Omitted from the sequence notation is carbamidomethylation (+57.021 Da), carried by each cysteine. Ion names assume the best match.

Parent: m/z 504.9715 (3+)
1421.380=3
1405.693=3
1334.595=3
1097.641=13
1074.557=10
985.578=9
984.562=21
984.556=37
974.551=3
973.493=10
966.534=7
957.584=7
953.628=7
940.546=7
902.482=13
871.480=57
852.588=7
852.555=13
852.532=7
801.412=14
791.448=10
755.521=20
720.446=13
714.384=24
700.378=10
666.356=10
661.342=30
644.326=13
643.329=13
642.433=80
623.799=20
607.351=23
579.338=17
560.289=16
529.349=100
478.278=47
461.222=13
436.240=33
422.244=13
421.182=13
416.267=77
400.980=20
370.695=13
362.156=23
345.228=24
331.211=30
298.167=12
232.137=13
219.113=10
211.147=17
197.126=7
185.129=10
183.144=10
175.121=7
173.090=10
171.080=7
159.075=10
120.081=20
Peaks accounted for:
y1 +R	175.121
y3 +GI	345.228
y4 +A	416.267
y5 +L	529.349
y6 +L	642.433
y7 +L	755.521
y8 +P	852.555
y9 +T	953.628
b3 +SHH	362.156
b4 +V	461.222
b5 +V	560.289
b6 +T	661.342
b8 +PL	871.480
b8²⁺	436.240
b9 +L	984.562
b10 +L	1097.641
b6-H2O	643.329
b7-H2O²⁺	370.695
b9-H2O	966.534
LA internal	185.129
Best candidate: SHHVVTPLLLAGIR - 99%
Elemental formula: C69H117N21O17
Calculated monoisotopic mass: 1511.8936 Da
Mass error: -0.6 ppm
Explained intensity: 53%
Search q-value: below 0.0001
Precursor neutral mass: 1511.893 Da
Residues the ladder does not order: S1-H3, G12-I13

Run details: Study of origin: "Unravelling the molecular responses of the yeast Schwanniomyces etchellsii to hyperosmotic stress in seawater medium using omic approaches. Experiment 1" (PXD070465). Recorded for this sample: organism: Schwanniomyces etchellsii; strain: CECT 11406; material: yeast cells. Proteins were cut into peptides with trypsin. The data come from TripleTOF 6600+.